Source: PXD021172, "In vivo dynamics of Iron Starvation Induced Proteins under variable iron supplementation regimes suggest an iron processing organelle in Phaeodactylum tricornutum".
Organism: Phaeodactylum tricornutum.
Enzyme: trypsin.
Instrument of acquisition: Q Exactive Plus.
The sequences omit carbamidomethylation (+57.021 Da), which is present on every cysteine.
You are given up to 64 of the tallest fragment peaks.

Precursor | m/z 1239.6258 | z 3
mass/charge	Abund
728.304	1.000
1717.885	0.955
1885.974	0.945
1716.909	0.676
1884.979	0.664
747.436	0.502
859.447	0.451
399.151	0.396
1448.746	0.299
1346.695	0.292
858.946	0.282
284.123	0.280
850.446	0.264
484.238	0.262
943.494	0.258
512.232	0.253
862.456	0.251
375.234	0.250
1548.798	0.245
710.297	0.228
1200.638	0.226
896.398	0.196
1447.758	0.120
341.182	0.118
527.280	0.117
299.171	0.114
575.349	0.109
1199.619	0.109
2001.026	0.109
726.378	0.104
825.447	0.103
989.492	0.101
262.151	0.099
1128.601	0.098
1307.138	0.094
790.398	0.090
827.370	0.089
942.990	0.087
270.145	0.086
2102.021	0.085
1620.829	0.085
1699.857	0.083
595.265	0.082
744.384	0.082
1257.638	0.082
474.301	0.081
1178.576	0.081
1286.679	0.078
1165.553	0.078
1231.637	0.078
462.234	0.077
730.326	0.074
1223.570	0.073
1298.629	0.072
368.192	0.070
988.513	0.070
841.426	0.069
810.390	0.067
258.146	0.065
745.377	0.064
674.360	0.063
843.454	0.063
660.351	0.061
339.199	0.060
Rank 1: GSITSVQAVYVPADDLTDPAPATTFAH[+15.9949]LDATTVLSR 0.40
Measured neutral mass: 3715.856 Da
Fragment assignments: 258.146 = b3; 262.151 = y2; 270.145 = int(PAT); 284.123 = int(PAD); 299.171 = int(VQA); 341.182 = b4-H2O; 375.234 = y3; 399.151 = int(PADD); 462.234 = int(QAVY); 474.301 = y4; 512.232 = int(PADDL); 527.280 = b6-H2O; 575.349 = y5; 726.378 = b8-H2O; 744.384 = b8; 747.436 = y7; 825.447 = b9-H2O; 843.454 = b9; 850.446 = y16-NH3++; 858.946 = y16++; 859.447 = y16++ iso1; 862.456 = y8; 942.990 = y18++; 988.513 = b10-H2O; 989.492 = b10-NH3; 1128.601 = y10; 1199.619 = y11; 1346.695 = y12; 1447.758 = y13; 1548.798 = y14; 1699.857 = b17-H2O; 1716.909 = y16; 1717.885 = b17; 1884.979 = y18; 1885.974 = y18 iso1